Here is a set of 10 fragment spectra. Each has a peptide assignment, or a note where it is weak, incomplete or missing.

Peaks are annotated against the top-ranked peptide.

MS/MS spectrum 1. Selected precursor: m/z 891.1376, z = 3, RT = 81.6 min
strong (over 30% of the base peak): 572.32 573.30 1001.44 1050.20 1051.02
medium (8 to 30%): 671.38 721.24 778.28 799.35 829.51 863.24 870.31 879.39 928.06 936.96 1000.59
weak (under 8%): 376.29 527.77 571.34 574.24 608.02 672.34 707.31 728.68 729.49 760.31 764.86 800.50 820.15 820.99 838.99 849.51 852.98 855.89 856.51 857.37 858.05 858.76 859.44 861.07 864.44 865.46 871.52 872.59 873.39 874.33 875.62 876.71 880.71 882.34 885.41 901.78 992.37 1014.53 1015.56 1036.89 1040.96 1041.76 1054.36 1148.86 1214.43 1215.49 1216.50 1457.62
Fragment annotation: 376.29 is y(1); 527.77 is b(7)++; 572.32 is y(3); 573.30 is y(3) 13C; 671.38 is y(4); 672.34 is y(4) 13C; 721.24 is b(10)++; 799.35 is y(5); 800.50 is y(5) 13C; 857.37 is b(13)++; 870.31 is y(6); 1000.59 is b(16)++; 1014.53 is y(8); 1050.20 is b(17)++; 1214.43 is b(8)
Best hit: [+229.1629]-TLTLHC[+57.0215]VC[+57.0215]PESEGSAQVPVK[+229.1629] selected as M+1 [very likely]
Source protein: Plexin-A3 (Plxna3, P70208)

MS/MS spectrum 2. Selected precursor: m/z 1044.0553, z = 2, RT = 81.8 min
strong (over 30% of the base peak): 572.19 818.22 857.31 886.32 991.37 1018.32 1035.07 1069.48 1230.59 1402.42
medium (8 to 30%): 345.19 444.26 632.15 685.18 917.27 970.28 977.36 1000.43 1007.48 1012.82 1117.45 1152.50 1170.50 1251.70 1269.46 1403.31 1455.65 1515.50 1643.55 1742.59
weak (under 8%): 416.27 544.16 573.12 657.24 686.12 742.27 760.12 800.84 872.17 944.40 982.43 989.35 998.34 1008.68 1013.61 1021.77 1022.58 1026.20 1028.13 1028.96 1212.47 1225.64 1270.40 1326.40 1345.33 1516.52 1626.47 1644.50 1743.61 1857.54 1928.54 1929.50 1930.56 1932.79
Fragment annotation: 345.19 is b(1); 416.27 is a(2); 444.26 is b(2); 544.16 is a(3); 572.19 is b(3); 573.12 is b(3) 13C; 632.15 is y(5); 657.24 is a(4); 685.18 is b(4); 686.12 is b(4) 13C; 742.27 is b(5); 818.22 is y(7); 857.31 is b(6); 886.32 is b(14)++; 917.27 is y(8); 970.28 is b(7); 991.37 is b(16)++; 1000.43 is y(9)-H2O; 1018.32 is y(9); 1035.07 is precursor-H2O++; 1069.48 is b(8); 1117.45 is y(10); 1152.50 is b(9)-H2O; 1170.50 is b(9); 1212.47 is y(11)-H2O; 1230.59 is y(11); 1251.70 is b(10)-H2O; 1269.46 is b(10); 1270.40 is b(10) 13C; 1326.40 is b(11); 1345.33 is y(12); 1402.42 is y(13); 1403.31 is y(13) 13C; 1455.65 is b(12); 1515.50 is y(14); 1516.52 is y(14) 13C; 1643.55 is y(15); 1644.50 is y(15) 13C; 1742.59 is y(16); 1743.61 is y(16) 13C
Best hit: [+229.1629]-DVQIGDIVTVGEC[+57.0215]RPLS [near certain]

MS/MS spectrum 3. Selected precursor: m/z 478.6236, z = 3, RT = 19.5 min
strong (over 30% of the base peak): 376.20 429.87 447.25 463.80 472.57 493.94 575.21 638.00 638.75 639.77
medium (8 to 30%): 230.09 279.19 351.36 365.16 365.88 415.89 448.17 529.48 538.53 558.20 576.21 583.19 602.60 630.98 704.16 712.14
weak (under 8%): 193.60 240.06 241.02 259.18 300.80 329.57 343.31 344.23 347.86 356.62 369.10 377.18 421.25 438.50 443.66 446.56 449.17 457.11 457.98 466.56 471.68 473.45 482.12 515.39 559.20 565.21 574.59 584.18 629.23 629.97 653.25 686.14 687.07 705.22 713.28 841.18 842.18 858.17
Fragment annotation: 365.16 is b(4)++; 376.20 is y(1); 377.18 is y(1) 13C; 429.87 is b(5)++; 447.25 is y(2); 448.17 is y(2) 13C; 472.57 is precursor-H2O+++; 493.94 is b(6)++; 529.48 is b(7)++; 558.20 is y(3)-NH3; 559.20 is y(3)-NH3 13C; 575.21 is y(3); 576.21 is y(3) 13C; 583.19 is b(3)-NH3; 584.18 is b(3)-NH3 13C; 704.16 is y(4); 705.22 is y(4) 13C
Best hit: [+229.1629]-RLTEEQAK[+229.1629] selected as M+1 [near certain]
Source protein: Disks large homolog 2 (Dlg2, Q91XM9)

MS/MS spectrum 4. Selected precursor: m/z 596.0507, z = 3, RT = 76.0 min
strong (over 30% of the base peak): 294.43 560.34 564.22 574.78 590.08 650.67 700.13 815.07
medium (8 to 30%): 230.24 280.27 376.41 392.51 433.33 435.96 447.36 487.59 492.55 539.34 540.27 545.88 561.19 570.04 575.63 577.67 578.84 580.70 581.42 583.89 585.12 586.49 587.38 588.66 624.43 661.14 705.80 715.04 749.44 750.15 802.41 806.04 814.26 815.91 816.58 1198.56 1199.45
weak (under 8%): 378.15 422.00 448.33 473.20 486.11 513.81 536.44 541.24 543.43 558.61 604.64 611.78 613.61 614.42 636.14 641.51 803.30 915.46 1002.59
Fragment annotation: 294.43 is b(1)++; 392.51 is b(3)++; 435.96 is b(4)++; 492.55 is b(5)++; 586.49 is b(7)++; 590.08 is precursor-H2O+++; 614.42 is y(5); 641.51 is b(8)-H2O++; 650.67 is b(8)++; 700.13 is b(9)++; 749.44 is b(10)++; 802.41 is y(7); 803.30 is y(7) 13C; 806.04 is b(11)++; 915.46 is y(8); 1002.59 is y(9); 1198.56 is y(11)
Best hit: [+229.1629]-K[+229.1629]PVSLSTQVVLR selected as M+1 [near certain]
Source protein: SNF-related serine/threonine-protein kinase (Snrk, Q8VDU5)

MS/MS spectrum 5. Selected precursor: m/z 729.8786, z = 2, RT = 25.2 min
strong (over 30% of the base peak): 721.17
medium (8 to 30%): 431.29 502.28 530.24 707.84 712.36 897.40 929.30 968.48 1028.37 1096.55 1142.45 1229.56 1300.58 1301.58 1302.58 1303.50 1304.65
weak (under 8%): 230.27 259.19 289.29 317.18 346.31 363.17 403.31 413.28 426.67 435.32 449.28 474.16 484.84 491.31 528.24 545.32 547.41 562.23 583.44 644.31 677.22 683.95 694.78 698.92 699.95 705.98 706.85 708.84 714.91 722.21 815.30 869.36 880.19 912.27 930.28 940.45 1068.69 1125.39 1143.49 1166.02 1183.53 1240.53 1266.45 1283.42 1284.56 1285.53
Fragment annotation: 317.18 is b(1); 363.17 is y(3); 431.29 is b(2); 491.31 is y(4); 502.28 is a(3); 530.24 is b(3); 562.23 is y(5); 721.17 is precursor-H2O++; 815.30 is y(8); 869.36 is a(7); 897.40 is b(7); 912.27 is y(9)-NH3; 929.30 is y(9); 930.28 is y(9) 13C; 968.48 is b(8); 1028.37 is y(10); 1096.55 is b(9); 1142.45 is y(11); 1143.49 is y(11) 13C; 1183.53 is b(10); 1266.45 is b(11)-H2O; 1284.56 is b(11); 1285.53 is b(11) 13C
Best hit: [+229.1629]-SNVND[-18.0106]GVAQSTR [likely]

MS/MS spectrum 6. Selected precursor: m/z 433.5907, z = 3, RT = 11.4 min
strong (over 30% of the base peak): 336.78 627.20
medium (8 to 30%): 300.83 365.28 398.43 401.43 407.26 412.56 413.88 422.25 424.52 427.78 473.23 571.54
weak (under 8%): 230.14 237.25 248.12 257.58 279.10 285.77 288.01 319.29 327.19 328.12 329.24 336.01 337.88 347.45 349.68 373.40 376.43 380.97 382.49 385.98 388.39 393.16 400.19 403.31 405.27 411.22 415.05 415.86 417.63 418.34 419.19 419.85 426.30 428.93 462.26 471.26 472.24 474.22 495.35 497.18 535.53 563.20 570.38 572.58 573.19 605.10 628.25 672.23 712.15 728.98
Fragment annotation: 336.78 is b(4)++; 365.28 is b(5)++; 376.43 is y(1); 413.88 is b(6)++; 427.78 is precursor-H2O+++; 473.23 is y(2); 474.22 is y(2) 13C; 570.38 is y(3); 627.20 is y(4); 628.25 is y(4) 13C
Best hit: [+229.1629]-RGNN[+0.9840]GPPK[+229.1629] [near certain]
Source protein: Protein PRRC2C (Prrc2c, Q3TLH4)

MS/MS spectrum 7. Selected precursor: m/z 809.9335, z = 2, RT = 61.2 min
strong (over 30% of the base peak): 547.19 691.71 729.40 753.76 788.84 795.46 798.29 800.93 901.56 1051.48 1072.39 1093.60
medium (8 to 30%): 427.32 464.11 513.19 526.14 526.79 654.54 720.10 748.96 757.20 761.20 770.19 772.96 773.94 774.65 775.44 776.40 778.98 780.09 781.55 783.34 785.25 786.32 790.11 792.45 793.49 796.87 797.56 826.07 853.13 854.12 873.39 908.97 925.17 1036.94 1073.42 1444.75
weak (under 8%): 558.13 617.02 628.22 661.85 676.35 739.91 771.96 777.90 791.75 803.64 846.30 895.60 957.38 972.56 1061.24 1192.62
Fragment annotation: 427.32 is b(2)-H2O; 547.19 is y(5); 558.13 is b(3); 628.22 is b(4)-NH3; 800.93 is precursor-H2O++; 846.30 is y(8); 1072.39 is b(8); 1073.42 is b(8) 13C; 1444.75 is b(12)
Best hit: [+229.1629]-SQLSQALN[+0.9840]GLSDR [near certain]
Source protein: E3 ubiquitin-protein ligase TRIM9 (Trim9, Q8C7M3)

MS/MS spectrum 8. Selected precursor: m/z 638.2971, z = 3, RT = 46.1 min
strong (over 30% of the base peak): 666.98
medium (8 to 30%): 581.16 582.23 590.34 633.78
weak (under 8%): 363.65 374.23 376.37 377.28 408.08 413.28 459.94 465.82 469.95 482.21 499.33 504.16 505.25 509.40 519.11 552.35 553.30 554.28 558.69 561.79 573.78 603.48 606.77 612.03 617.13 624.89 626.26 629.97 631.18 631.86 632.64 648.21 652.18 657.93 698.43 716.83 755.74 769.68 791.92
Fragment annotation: 465.82 is y(6)++; 482.21 is b(2); 509.40 is y(7)++; 553.30 is a(3); 573.78 is y(8)++; 581.16 is b(3); 582.23 is b(3) 13C; 624.89 is b(10)++; 666.98 is y(10)++
Best hit: [+229.1629]-TC[+47.9847]VADESHAGC[+57.0215]EK[+229.1629] [very likely]
Source protein: Albumin (ALB, P02769)

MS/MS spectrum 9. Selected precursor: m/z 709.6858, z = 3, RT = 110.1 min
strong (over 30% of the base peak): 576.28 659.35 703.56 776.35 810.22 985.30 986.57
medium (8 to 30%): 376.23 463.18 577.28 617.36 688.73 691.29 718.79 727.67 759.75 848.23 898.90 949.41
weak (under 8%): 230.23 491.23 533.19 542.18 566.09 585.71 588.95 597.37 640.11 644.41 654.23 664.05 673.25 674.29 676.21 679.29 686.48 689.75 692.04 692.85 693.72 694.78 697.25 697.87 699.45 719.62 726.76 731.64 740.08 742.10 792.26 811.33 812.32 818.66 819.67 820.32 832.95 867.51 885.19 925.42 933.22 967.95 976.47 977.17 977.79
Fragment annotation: -
Best hit: unassigned

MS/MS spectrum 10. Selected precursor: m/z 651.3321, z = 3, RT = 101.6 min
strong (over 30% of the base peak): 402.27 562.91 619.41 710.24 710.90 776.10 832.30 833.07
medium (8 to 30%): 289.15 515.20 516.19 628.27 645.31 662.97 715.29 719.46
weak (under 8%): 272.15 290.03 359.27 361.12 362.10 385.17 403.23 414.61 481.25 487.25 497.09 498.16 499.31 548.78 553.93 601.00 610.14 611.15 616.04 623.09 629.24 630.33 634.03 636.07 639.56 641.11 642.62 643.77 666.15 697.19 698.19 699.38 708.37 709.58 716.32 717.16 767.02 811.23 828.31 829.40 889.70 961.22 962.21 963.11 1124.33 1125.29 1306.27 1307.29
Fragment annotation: 289.15 is y(2); 385.17 is y(3)-NH3; 402.27 is y(3); 403.23 is y(3) 13C; 498.16 is y(4)-NH3; 499.31 is y(4)-NH3 13C; 515.20 is y(4); 516.19 is y(4) 13C; 562.91 is b(7)++; 619.41 is b(8)++; 628.27 is y(5); 629.24 is y(5) 13C; 634.03 is b(3); 645.31 is precursor-H2O+++; 662.97 is b(9)++; 710.24 is b(10)-H2O++; 715.29 is y(6); 716.32 is y(6) 13C; 719.46 is b(10)++; 776.10 is b(11)++; 832.30 is b(12)++; 961.22 is b(6); 962.21 is b(6) 13C; 1124.33 is b(7); 1125.29 is b(7) 13C
Best hit: [+229.1629]-M[+15.9949]PC[+57.0215]T[-18.0106]EDYLSLILNR [toss-up] / [+229.1629]-MP[+15.9949]C[+57.0215]T[-18.0106]EDYLSLILNR [toss-up]
Same sequence; the site is what is uncertain.
Source protein: Albumin (ALB, P02769)

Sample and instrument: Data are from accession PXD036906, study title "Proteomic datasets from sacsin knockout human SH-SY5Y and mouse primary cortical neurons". The sample material stems from Mus musculus. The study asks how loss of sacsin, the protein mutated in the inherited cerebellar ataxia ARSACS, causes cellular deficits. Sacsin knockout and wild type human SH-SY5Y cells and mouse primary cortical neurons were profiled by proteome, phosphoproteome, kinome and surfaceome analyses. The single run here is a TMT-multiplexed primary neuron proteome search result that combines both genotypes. The protease used was trypsin. Note that fragmentation was by CID. Fragment m/z values are accurate only to about 0.5.